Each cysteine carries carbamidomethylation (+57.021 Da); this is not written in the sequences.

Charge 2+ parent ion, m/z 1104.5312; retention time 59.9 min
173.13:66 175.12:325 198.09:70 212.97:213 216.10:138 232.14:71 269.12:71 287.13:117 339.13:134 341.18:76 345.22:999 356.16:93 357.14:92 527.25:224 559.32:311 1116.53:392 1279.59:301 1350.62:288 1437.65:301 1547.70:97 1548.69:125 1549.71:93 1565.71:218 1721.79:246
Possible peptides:
1. QSASLGVQSAYGQQEDVDGIR, 99%
Modified residues: none
Chemical formula: C91H146N28O36
Calculated monoisotopic mass: 2207.0455 Da
Intensity explained: 87%
Bond coverage: 11 of 20
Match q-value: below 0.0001
Stretches of unproven order: Q1-S2, S4-L5, G6-V7, G12-D16, V17-D18, G19-I20
Peak labels: [(175.12, "y1"), (198.09, "b2-H2O"), (216.10, "b2"), (269.12, "b3-H2O"), (287.13, "b3"), (345.22, "y3"), (356.16, "b4-H2O"), (357.14, "b4-NH3"), (527.25, "b6-NH3"), (559.32, "y5"), (1116.53, "y10"), (1279.59, "y11"), (1350.62, "y12"), (1437.65, "y13"), (1547.70, "y14-H2O"), (1548.69, "y14-NH3"), (1565.71, "y14"), (1721.79, "y16")]

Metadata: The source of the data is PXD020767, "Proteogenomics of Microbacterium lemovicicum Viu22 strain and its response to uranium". The material is from Microbacterium sp. LEw-1055. Shotgun proteomics of the bacterium Microbacterium lemovicicum Viu22 exposed to 10 µM uranyl nitrate versus an untreated control, sampled at 30 min, 4 h and 24 h. Proteins were identified against a database derived from the strain's complete genome. Conditions of this sample: strain: Viu22. Protease for the digest: trypsin. Data were collected on Q Exactive HF.